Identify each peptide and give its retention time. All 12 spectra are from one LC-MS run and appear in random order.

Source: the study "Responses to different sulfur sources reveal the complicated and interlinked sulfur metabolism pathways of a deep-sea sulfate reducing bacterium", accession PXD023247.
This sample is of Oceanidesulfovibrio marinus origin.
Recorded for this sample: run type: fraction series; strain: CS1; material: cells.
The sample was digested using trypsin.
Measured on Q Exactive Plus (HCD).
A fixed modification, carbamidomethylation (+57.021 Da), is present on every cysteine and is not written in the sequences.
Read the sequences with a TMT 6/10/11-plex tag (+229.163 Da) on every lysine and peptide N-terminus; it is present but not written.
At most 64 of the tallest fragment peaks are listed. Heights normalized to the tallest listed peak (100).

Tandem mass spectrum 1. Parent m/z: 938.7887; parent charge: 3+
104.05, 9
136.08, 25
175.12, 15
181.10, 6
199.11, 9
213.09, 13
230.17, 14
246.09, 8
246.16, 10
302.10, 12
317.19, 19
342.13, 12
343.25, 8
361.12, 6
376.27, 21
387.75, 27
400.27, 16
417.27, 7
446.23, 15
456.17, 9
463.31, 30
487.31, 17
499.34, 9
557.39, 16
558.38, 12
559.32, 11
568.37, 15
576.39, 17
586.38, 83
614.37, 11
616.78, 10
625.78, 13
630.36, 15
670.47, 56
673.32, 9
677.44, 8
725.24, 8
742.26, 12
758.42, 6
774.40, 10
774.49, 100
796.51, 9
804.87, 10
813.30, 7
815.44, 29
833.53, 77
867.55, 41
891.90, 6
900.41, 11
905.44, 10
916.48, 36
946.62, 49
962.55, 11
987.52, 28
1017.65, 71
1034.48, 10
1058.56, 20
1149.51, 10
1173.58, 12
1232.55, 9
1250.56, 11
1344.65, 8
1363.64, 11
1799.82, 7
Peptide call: GLVDCMEDTINMDEGMPTLSK
Confidence in the match: almost certain
Identified fragments:
m/z 376.27: y1
m/z 463.31: y2
m/z 576.39: y3
m/z 677.44: y4
m/z 774.49: y5
m/z 387.75: y5 2+
m/z 962.55: y7
m/z 400.27: b2
m/z 499.34: b3
m/z 614.37: b4
m/z 774.40: b5
m/z 905.44: b6
m/z 1034.48: b7
m/z 1149.51: b8
m/z 1250.56: b9
m/z 1363.64: b10
m/z 558.38: y3-H2O
m/z 1232.55: b9-H2O
m/z 586.38: a4
m/z 302.10: internal DEG
m/z 361.12: internal NMD
m/z 104.05: imm M
m/z 230.17: tag ion
Looks chimeric with: ITLLYIAPDENGNDAATGQALEAAR, 3+, precursor 939.50. Ions: y1 175.12, y2 246.16, y3 317.19, y4 446.23, b3 557.39, y5 559.32, y6 630.36, b4 670.47, y7 758.42, y8 815.44, b5 833.53, y9 916.48, b6 946.62, y10 987.52, b7 1017.65, y11 1058.56, y12 1173.58, y14 1344.65, y18 1799.82
RT (min): 52.0

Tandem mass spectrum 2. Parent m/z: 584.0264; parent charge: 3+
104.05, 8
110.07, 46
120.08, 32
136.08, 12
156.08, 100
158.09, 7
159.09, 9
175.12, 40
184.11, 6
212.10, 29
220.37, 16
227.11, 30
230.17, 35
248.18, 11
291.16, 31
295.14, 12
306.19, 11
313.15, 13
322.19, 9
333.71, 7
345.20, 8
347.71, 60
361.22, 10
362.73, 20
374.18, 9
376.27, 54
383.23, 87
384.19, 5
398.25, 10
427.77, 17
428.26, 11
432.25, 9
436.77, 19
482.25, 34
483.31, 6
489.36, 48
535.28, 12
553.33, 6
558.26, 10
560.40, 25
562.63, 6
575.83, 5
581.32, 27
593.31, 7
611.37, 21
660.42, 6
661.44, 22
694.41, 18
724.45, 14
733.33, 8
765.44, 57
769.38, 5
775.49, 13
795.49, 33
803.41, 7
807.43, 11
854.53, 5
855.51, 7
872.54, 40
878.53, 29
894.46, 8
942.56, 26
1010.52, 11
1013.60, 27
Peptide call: DHVLALPNTALK
Confidence in the match: almost certain
Identified fragments:
m/z 376.27: y1
m/z 489.36: y2
m/z 560.40: y3
m/z 661.44: y4
m/z 775.49: y5
m/z 872.54: y6
m/z 436.77: y6 2+
m/z 345.20: b1
m/z 482.25: b2
m/z 581.32: b3
m/z 291.16: b3 2+
m/z 694.41: b4
m/z 347.71: b4 2+
m/z 765.44: b5
m/z 383.23: b5 2+
m/z 878.53: b6
m/z 854.53: y6-H2O
m/z 855.51: y6-NH3
m/z 427.77: y6-H2O 2+
m/z 428.26: y6-NH3 2+
m/z 553.33: a3
m/z 184.11: internal PN-CO
m/z 212.10: internal PN
m/z 295.14: internal PNT-H2O
m/z 313.15: internal PNT
m/z 384.19: internal PNTA
m/z 110.07: imm H
m/z 230.17: tag ion
RT (min): 37.6

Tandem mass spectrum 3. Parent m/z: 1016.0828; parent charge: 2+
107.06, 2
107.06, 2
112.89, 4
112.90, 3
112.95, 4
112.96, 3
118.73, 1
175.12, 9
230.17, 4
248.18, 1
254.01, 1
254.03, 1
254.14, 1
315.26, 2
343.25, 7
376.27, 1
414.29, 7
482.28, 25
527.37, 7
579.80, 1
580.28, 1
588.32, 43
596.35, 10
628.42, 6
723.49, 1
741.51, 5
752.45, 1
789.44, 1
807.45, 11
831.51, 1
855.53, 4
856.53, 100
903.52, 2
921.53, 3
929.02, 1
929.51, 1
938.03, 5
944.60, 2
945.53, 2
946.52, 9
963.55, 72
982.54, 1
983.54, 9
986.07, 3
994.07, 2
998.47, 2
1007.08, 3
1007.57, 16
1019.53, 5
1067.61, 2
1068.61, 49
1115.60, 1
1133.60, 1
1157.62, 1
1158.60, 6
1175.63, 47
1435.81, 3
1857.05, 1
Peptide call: LALTLDPDPNRPPQVR
Confidence in the match: almost certain
Identified fragments:
m/z 175.12: y1
m/z 596.35: y5
m/z 752.45: y6
m/z 963.55: y8
m/z 482.28: y8 2+
m/z 1175.63: y10
m/z 588.32: y10 2+
m/z 343.25: b1
m/z 414.29: b2
m/z 527.37: b3
m/z 628.42: b4
m/z 741.51: b5
m/z 856.53: b6
m/z 1068.61: b8
m/z 1435.81: b11
m/z 1857.05: b15
m/z 929.02: b15 2+
m/z 946.52: y8-NH3
m/z 1157.62: y10-H2O
m/z 1158.60: y10-NH3
m/z 579.80: y10-NH3 2+
m/z 723.49: b5-H2O
m/z 315.26: a1
m/z 1007.08: p-H2O 2+
m/z 1007.57: p-NH3 2+
m/z 580.28: internal PDPNR
m/z 230.17: tag ion
RT (min): 39.1

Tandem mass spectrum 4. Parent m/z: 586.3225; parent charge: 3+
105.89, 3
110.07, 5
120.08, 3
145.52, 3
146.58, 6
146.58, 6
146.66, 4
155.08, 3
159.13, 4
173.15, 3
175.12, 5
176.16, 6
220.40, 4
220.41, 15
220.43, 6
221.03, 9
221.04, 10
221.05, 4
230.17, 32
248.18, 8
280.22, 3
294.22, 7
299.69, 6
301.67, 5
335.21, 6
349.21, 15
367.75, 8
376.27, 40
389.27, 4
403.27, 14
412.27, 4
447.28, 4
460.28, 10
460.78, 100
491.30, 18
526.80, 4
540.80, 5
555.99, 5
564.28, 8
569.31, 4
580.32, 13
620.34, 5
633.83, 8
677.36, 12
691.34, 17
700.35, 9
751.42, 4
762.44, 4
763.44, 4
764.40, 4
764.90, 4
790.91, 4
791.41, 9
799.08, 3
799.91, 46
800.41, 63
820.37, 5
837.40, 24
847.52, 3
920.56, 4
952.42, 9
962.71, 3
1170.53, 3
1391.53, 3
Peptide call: KFADCGEDK
Confidence in the match: almost certain
Identified fragments:
m/z 376.27: y1
m/z 491.30: y2
m/z 620.34: y3
m/z 677.36: y4
m/z 837.40: y5
m/z 952.42: y6
m/z 1170.53: y8
m/z 294.22: b1 2+
m/z 367.75: b2 2+
m/z 403.27: b3 2+
m/z 920.56: b4
m/z 460.78: b4 2+
m/z 540.80: b5 2+
m/z 569.31: b6 2+
m/z 633.83: b7 2+
m/z 691.34: b8 2+
m/z 301.67: y3-H2O 2+
m/z 820.37: y5-NH3
m/z 580.32: p-H2O 3+
m/z 120.08: imm F
m/z 230.17: tag ion
RT (min): 20.2

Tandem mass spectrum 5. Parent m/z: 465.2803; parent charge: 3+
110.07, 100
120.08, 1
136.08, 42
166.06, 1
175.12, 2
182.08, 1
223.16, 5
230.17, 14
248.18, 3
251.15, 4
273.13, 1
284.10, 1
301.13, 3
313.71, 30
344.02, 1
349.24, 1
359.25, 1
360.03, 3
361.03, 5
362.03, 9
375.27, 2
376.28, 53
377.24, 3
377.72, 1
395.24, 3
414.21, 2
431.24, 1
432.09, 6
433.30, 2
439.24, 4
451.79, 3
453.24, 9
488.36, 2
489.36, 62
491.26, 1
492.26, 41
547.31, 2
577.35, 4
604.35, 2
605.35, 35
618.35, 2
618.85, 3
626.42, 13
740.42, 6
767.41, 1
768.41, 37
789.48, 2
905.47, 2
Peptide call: FDIYHLK
Confidence in the match: almost certain
Identified fragments:
m/z 376.28: y1
m/z 489.36: y2
m/z 626.42: y3
m/z 313.71: y3 2+
m/z 789.48: y4
m/z 395.24: y4 2+
m/z 451.79: y5 2+
m/z 377.24: b1
m/z 492.26: b2
m/z 605.35: b3
m/z 768.41: b4
m/z 905.47: b5
m/z 453.24: b5 2+
m/z 359.25: y1-NH3
m/z 349.24: a1
m/z 577.35: a3
m/z 740.42: a4
m/z 223.16: internal HL-CO
m/z 251.15: internal HL
m/z 273.13: internal YH-CO
m/z 301.13: internal YH
m/z 414.21: internal IYH
m/z 110.07: imm H
m/z 120.08: imm F
m/z 136.08: imm Y
m/z 230.17: tag ion
RT (min): 40.8

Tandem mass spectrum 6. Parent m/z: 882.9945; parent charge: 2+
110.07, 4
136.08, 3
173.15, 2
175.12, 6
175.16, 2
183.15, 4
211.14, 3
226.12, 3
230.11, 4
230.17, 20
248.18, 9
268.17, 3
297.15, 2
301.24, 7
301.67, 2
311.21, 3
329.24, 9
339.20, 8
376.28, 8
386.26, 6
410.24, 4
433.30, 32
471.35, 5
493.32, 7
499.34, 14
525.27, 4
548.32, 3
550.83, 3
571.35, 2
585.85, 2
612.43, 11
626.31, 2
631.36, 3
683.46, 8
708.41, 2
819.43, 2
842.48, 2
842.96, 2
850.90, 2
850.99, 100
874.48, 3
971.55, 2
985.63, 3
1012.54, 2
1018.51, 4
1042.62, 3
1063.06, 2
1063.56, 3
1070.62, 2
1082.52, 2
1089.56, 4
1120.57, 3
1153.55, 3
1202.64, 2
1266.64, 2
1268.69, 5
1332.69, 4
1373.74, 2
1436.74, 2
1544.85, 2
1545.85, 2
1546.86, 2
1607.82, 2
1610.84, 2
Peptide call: VGIIAGCAVM(ox)DGK
Confidence in the match: almost certain
Identified fragments:
m/z 376.28: y1
m/z 433.30: y2
m/z 548.32: y3
m/z 1082.52: y8
m/z 1153.55: y9
m/z 1266.64: y10
m/z 1436.74: y12
m/z 329.24: b1
m/z 386.26: b2
m/z 499.34: b3
m/z 612.43: b4
m/z 683.46: b5
m/z 971.55: b8
m/z 1070.62: b9
m/z 1332.69: b11
m/z 631.36: y4-CH4SO
m/z 1018.51: y8-CH4SO
m/z 1089.56: y9-CH4SO
m/z 1202.64: y10-CH4SO
m/z 1268.69: b11-CH4SO
m/z 301.24: a1
m/z 471.35: a3
m/z 1042.62: a9
m/z 850.99: p-CH4SO 2+
m/z 874.48: p-NH3 2+
m/z 230.17: tag ion
RT (min): 37.3

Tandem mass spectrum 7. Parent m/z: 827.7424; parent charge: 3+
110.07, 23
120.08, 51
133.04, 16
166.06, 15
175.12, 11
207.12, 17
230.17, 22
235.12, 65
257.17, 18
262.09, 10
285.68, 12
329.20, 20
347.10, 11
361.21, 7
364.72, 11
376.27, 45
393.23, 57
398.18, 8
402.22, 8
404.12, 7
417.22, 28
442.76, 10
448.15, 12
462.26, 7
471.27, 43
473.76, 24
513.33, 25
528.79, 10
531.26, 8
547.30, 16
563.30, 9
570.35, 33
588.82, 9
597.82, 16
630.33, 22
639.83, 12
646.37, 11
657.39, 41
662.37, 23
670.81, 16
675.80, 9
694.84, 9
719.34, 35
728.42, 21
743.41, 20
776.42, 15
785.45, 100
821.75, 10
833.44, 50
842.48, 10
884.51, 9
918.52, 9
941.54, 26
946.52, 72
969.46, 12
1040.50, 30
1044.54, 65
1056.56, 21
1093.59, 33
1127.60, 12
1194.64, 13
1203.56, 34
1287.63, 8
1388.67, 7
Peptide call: GDEVIVSDPHYACYPNFIR
Confidence in the match: almost certain
Identified fragments:
m/z 175.12: y1
m/z 646.37: y5
m/z 969.46: y7
m/z 1040.50: y8
m/z 1203.56: y9
m/z 670.81: y10 2+
m/z 719.34: y11 2+
m/z 402.22: b2
m/z 531.26: b3
m/z 630.33: b4
m/z 743.41: b5
m/z 842.48: b6
m/z 1044.54: b8
m/z 639.83: b10 2+
m/z 398.18: internal PHY
m/z 110.07: imm H
m/z 120.08: imm F
m/z 133.04: imm C(cam)
m/z 230.17: tag ion
Looks chimeric with: MTTVNGLFTCADGVGASGHK, 3+, precursor 827.76. Ions: y1 376.27, b2 462.26, y2 513.33, b3 563.30, y3 570.35, y4 657.39, b4 662.37, y5 728.42, b5 776.42, y6 785.45, b6 833.44, y7 884.51, y8 941.54, b7 946.52, y9 1056.56, b8 1093.59, y10 1127.60, b9 1194.64, y11 1287.63, y12 1388.67
RT (min): 40.1

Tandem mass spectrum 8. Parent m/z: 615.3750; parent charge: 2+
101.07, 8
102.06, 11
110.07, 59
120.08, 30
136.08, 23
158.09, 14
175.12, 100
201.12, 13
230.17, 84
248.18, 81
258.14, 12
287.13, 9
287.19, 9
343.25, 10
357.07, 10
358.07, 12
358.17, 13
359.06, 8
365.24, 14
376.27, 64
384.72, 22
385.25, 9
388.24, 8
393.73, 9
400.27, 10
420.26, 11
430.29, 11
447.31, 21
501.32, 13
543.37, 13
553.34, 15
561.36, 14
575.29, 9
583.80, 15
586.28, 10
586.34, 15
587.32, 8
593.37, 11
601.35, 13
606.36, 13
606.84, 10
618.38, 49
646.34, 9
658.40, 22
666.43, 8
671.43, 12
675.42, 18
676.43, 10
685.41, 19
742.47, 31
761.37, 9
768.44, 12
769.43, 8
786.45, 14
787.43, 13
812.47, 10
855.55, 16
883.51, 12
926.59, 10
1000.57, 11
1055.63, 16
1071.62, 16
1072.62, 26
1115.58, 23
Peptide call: GTLLGAIAER
Confidence in the match: almost certain
Identified fragments:
m/z 175.12: y1
m/z 287.19: b1
m/z 388.24: b2
m/z 501.32: b3
m/z 671.43: b5
m/z 742.47: b6
m/z 855.55: b7
m/z 926.59: b8
m/z 1055.63: b9
m/z 158.09: y1-NH3
m/z 287.13: y2-NH3
m/z 358.17: y3-NH3
m/z 102.06: imm E
m/z 230.17: tag ion
RT (min): 38.7

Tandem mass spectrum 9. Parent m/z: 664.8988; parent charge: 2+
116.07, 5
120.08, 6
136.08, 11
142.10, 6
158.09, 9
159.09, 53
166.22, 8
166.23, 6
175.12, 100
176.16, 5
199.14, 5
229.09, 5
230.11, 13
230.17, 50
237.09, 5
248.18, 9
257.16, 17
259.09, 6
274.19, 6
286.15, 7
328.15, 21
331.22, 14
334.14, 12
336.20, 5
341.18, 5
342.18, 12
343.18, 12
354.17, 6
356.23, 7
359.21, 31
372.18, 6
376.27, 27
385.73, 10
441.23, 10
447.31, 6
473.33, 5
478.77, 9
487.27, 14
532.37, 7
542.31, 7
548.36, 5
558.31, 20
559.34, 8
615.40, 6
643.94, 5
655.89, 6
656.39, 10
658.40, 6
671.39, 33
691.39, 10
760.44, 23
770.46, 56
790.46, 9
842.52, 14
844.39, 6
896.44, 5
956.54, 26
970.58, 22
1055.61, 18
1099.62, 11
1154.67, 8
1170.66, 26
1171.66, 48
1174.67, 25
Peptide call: EQAIVWVVR
Confidence in the match: almost certain
Identified fragments:
m/z 175.12: y1
m/z 274.19: y2
m/z 559.34: y4
m/z 658.40: y5
m/z 842.52: y7
m/z 970.58: y8
m/z 359.21: b1
m/z 487.27: b2
m/z 558.31: b3
m/z 671.39: b4
m/z 770.46: b5
m/z 956.54: b6
m/z 1055.61: b7
m/z 1154.67: b8
m/z 158.09: y1-NH3
m/z 257.16: y2-NH3
m/z 356.23: y3-NH3
m/z 542.31: y4-NH3
m/z 331.22: a1
m/z 655.89: p-H2O 2+
m/z 656.39: p-NH3 2+
m/z 199.14: internal VV
m/z 286.15: internal VW
m/z 159.09: imm W
m/z 230.17: tag ion
RT (min): 42.2

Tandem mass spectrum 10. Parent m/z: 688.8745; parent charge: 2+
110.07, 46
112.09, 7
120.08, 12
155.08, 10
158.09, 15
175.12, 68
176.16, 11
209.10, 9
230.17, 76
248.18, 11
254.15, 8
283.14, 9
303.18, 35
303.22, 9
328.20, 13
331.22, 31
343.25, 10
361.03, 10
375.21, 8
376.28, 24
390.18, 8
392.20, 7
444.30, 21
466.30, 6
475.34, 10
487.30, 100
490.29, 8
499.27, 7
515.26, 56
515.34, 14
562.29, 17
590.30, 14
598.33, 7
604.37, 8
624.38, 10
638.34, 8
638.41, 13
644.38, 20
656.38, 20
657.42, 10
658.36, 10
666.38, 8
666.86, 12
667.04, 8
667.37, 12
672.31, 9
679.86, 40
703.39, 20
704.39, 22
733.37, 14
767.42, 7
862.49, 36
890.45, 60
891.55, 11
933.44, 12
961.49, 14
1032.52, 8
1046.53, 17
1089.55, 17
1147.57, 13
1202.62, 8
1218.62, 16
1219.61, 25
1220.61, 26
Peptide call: TLAEMDAAGLR
Confidence in the match: almost certain
Identified fragments:
m/z 175.12: y1
m/z 487.30: y5
m/z 733.37: y7
m/z 933.44: y9
m/z 1046.53: y10
m/z 331.22: b1
m/z 444.30: b2
m/z 515.34: b3
m/z 644.38: b4
m/z 890.45: b6
m/z 961.49: b7
m/z 1032.52: b8
m/z 1089.55: b9
m/z 158.09: y1-NH3
m/z 328.20: y3-NH3
m/z 515.26: y10-NH3 2+
m/z 303.22: a1
m/z 679.86: p-H2O 2+
m/z 112.09: imm R-NH3
m/z 230.17: tag ion
RT (min): 33.4

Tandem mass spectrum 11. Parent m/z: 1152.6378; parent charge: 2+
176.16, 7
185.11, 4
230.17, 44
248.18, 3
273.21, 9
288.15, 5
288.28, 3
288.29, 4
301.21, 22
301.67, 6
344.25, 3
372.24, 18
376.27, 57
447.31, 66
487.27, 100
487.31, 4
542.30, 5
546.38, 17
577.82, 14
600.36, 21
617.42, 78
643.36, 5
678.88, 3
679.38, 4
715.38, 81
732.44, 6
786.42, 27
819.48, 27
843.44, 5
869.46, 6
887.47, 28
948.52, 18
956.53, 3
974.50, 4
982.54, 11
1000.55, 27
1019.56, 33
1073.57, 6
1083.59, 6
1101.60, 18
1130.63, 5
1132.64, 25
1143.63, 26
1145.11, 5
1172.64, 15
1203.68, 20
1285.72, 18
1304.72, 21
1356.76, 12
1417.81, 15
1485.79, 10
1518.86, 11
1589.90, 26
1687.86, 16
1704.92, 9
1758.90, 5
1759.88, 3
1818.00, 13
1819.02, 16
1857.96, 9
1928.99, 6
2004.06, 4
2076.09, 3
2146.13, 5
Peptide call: AADLDATLTALAESDAVAK
Confidence in the match: almost certain
Identified fragments:
m/z 376.27: y1
m/z 447.31: y2
m/z 546.38: y3
m/z 617.42: y4
m/z 732.44: y5
m/z 819.48: y6
m/z 948.52: y7
m/z 1019.56: y8
m/z 1132.64: y9
m/z 1203.68: y10
m/z 1304.72: y11
m/z 1417.81: y12
m/z 1518.86: y13
m/z 1589.90: y14
m/z 1704.92: y15
m/z 1818.00: y16
m/z 2004.06: y18
m/z 301.21: b1
m/z 372.24: b2
m/z 487.27: b3
m/z 600.36: b4
m/z 715.38: b5
m/z 786.42: b6
m/z 887.47: b7
m/z 1000.55: b8
m/z 1101.60: b9
m/z 1172.64: b10
m/z 1285.72: b11
m/z 1356.76: b12
m/z 1485.79: b13
m/z 1687.86: b15
m/z 1758.90: b16
m/z 1857.96: b17
m/z 1928.99: b18
m/z 869.46: b7-H2O
m/z 982.54: b8-H2O
m/z 1083.59: b9-H2O
m/z 273.21: a1
m/z 344.25: a2
m/z 1143.63: p-H2O 2+
m/z 230.17: tag ion
RT (min): 55.2

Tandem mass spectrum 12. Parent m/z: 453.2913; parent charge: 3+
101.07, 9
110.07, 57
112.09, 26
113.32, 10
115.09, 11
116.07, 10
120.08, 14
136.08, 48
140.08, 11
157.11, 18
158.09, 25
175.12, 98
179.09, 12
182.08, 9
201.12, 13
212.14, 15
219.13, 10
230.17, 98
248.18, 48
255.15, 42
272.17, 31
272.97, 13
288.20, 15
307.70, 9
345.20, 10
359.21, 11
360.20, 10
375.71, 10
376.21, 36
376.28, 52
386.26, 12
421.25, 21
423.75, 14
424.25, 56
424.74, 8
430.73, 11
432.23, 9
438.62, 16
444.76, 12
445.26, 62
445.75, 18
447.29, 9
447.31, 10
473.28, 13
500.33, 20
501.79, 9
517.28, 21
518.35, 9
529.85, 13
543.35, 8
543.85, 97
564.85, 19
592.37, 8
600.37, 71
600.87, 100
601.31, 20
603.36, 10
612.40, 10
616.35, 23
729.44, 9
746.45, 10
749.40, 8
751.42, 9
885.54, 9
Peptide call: EGTVIKPR
Confidence in the match: almost certain
Identified fragments:
m/z 175.12: y1
m/z 272.17: y2
m/z 500.33: y7 2+
m/z 359.21: b1
m/z 517.28: b3
m/z 616.35: b4
m/z 729.44: b5
m/z 543.85: b6 2+
m/z 157.11: y1-H2O
m/z 158.09: y1-NH3
m/z 255.15: y2-NH3
m/z 612.40: y3-NH3
m/z 447.29: p-H2O 3+
m/z 112.09: imm R-NH3
m/z 230.17: tag ion
RT (min): 17.9